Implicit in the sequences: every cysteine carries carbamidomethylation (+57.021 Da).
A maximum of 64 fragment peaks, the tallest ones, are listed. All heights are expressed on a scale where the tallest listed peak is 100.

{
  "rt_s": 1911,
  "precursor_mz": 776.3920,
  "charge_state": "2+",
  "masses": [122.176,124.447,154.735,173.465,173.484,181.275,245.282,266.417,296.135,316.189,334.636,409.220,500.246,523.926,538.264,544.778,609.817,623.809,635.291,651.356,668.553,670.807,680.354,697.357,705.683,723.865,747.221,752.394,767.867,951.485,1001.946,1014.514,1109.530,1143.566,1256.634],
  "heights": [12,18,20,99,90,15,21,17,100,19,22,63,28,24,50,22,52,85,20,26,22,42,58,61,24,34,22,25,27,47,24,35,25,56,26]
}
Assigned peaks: 500.246: y5, 1014.514: y10, 1143.566: y11, 1256.634: y12, 697.357: y13++, 296.135: b3, 409.220: b4, 538.264: b5, 651.356: b6, 752.394: b7, 623.809: b12++, 680.354: b13++, 723.865: b14++, 767.867: precursor-NH3++
Likeliest peptide: SAHIEITNSVGHLSS [99%]
Modifications: none; Error: +0.4 ppm; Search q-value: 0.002; Stretches of unproven order: S1-A2, N8-V10, G11-H12

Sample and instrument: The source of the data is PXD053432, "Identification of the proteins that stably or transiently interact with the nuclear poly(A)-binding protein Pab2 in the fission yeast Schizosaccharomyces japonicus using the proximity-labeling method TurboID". The sample was prepared from Schizosaccharomyces japonicus. Recorded for this sample: material: vegetative cells; genotype: Pab2-TurboID fusion; treatment: bait: Pab2-TurboID proximity labeling; extract: streptavidin enrichment of biotinylated proteins. Proteolytic enzyme: trypsin. How were the spectra acquired? On Orbitrap Fusion, using HCD.